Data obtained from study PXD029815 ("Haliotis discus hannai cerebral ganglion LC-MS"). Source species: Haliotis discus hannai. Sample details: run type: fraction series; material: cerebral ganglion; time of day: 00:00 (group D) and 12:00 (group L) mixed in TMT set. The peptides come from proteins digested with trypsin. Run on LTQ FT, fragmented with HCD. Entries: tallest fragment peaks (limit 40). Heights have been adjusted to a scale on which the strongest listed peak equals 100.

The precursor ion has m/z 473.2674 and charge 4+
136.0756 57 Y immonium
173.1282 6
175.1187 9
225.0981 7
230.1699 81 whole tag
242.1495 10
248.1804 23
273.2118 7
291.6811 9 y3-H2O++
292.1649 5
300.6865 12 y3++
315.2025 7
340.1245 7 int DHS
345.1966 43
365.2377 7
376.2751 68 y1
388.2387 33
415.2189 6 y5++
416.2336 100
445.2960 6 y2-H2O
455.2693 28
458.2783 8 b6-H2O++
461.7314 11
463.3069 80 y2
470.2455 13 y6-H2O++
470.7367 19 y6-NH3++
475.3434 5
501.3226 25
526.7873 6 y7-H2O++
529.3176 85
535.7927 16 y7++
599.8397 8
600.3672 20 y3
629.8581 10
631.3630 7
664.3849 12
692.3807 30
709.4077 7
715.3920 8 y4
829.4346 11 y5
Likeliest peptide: DALYK[+229.1629]LQNDHSK[+229.1629] - very strong
Elemental formula: C78[13C]8H138N20[15N]2O25 | Calculated mass: 1889.0413 Da | Explained intensity: 47% | Backbone bonds with an ion: 6 of 11 | Protein: Hemocyanin type 1 (A0A7R6RYX0) | Location: 2948-2959 | Precursor neutral mass: 1889.040 Da | Residues the ladder does not order: D1-K5, L6-Q7